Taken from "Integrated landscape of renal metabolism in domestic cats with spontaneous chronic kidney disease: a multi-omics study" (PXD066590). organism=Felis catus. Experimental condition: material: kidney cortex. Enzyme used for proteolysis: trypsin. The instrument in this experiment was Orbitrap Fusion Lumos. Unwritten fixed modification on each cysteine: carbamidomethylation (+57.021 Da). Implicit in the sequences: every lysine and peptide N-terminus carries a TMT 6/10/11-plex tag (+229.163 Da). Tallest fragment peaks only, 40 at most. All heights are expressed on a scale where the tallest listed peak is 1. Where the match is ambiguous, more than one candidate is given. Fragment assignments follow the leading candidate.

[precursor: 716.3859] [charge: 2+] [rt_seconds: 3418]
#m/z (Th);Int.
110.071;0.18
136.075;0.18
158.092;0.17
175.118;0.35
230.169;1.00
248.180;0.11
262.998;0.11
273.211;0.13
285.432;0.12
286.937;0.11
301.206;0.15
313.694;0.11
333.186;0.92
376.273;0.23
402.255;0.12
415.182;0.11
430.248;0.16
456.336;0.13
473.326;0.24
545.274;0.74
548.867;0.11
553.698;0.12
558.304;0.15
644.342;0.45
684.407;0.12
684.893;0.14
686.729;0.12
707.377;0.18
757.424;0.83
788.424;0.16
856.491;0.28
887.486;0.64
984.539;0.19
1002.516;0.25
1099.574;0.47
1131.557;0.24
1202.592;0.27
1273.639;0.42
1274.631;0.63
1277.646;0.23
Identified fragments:
  175.118 y(1)
  333.186 y(3)
  788.424 y(8)
  887.486 y(9)
  1002.516 y(10)
  1131.557 y(11)
  301.206 b(1)
  430.248 b(2)
  545.274 b(3)
  644.342 b(4)
  757.424 b(5)
  856.491 b(6)
  1099.574 b(9)
  158.092 y(1)-NH3
  273.211 a(1)
  402.255 a(2)
  707.377 p-H2O++
  230.169 tag ion
Possible peptides:
- AEDVLVGADSAR	99%
Intensity explained: 64%
Bonds covered: 8 of 11
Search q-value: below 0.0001
Species: Felis catus